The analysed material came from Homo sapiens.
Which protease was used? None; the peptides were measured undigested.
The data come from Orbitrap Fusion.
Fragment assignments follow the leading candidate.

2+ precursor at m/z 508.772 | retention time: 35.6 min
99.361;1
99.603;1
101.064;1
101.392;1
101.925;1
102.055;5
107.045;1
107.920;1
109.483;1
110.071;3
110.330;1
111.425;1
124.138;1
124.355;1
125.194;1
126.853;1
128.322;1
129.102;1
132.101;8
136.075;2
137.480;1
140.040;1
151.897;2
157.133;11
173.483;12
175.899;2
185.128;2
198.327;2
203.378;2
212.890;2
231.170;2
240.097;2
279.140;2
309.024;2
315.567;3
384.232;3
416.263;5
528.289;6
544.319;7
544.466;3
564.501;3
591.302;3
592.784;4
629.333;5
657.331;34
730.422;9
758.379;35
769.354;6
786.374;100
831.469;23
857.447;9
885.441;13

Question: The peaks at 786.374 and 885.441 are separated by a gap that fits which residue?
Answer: They sit 99.067 apart, and that matches valine (V) (residue mass 99.068).

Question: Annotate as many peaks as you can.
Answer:
- y1 +L, 132.10
- y2 +V, 231.17
- b3 +RIN, 384.23
- b5 +SG, 528.29
- b6 +E, 657.33
- b7 +E, 786.37
- b8 +V, 885.44
- b7-NH3, 769.35
- a6, 629.33
- a7, 758.38
- a8, 857.45
- imm(E), 102.06

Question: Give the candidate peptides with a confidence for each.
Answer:
1) RINSGEEVL 0.95

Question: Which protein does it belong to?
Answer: 52 kDa repressor of the inhibitor of the protein kinase (THAP12, O43422), residues 208 to 216.

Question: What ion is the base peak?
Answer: The ion b7 gives the peak at m/z 786.374; it corresponds to the first 7 residues (RINSGEE), charge 1+.